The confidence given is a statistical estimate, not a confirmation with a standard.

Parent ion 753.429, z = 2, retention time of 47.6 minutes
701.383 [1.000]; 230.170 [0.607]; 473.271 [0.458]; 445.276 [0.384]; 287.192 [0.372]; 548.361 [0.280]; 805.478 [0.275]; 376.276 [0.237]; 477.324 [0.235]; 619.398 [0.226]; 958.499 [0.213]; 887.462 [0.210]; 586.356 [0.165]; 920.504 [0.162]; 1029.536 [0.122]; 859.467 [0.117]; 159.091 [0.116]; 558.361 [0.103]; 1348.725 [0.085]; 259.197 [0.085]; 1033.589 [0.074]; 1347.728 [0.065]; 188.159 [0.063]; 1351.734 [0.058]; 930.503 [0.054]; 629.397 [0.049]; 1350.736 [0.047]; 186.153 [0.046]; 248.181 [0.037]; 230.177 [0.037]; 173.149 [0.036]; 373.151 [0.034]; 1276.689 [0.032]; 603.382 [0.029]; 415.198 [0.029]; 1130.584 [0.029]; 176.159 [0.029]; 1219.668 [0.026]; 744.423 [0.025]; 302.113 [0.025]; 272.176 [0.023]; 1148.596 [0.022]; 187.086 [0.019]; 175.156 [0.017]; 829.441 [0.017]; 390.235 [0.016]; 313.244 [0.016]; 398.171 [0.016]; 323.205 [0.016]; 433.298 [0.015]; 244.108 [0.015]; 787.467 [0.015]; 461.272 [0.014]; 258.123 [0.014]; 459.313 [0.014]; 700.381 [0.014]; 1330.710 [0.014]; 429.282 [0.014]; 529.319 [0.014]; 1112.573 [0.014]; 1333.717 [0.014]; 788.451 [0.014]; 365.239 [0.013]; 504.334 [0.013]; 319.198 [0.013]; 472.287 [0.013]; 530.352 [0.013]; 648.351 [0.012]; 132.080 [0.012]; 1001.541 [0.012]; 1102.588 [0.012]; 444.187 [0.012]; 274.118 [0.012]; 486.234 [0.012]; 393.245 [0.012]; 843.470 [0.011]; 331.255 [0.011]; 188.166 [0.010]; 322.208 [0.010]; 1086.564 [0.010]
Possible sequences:
- [+229.1629]-GWIDWAATK[+229.1629], probability 99%
Mods: a TMT 6/10/11-plex tag on the N-terminus and a TMT 6/10/11-plex tag on K9 | Calculated mass: 1504.8444 Da | Matched intensity: 85% | Bond coverage: 8 of 8 | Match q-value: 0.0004 | Species: Rattus norvegicus | Residues whose order the peaks leave open: none
Fragment assignments:
159.091: Imm-W
230.170: cleaved tag
258.123: internal WA
259.197: a1
274.118: internal DW-28
287.192: b1
302.113: internal DW
373.151: internal DWA
376.276: y1
415.198: internal WID
444.187: internal DWAA
445.276: a2
459.313: y2-18
473.271: b2
477.324: y2
486.234: internal IDWA
530.352: y3-18
548.361: y3
558.361: a3
586.356: b3
619.398: y4
701.383: b4
744.423: p-18^2
787.467: y5-18
788.451: y5-17
805.478: y5
859.467: a5
887.462: b5
920.504: y6
930.503: a6
958.499: b6
1001.541: a7
1029.536: b7
1033.589: y7
1102.588: a8
1112.573: b8-18
1130.584: b8
1219.668: y8

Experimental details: The material is from Rattus norvegicus. Conditions of this sample: material: whole brain. Enzymatic digestion was performed using trypsin. These are HCD spectra acquired on Orbitrap Fusion.